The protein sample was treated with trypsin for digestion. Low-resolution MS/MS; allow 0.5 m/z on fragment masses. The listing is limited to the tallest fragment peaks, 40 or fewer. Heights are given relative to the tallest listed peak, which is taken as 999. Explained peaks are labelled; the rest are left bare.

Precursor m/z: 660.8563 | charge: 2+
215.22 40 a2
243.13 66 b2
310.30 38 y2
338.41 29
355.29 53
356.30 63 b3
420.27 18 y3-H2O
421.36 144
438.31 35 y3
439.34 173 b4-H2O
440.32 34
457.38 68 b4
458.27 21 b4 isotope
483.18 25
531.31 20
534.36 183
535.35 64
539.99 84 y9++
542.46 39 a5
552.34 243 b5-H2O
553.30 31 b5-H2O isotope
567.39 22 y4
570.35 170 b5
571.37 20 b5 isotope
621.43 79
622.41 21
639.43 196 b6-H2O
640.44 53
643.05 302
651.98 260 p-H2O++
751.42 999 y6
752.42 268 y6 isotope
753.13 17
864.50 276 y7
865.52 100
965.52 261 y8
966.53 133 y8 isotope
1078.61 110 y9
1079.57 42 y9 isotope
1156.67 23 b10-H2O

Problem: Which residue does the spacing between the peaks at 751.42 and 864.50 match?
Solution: The residue matching the gap of 113.08 is leucine or isoleucine (L/I), residue mass 113.08.

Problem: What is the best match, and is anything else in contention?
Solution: ELLTLSPEQYK - 99%

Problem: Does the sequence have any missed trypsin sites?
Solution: It has none.

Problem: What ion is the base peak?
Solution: The ion y6 accounts for m/z 751.42: the last 6 residues (SPEQYK), charge 1+.

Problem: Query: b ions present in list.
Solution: b2, b3, b4 and b5.

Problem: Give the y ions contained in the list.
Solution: y2, y3, y4, y6, y7, y8 and y9.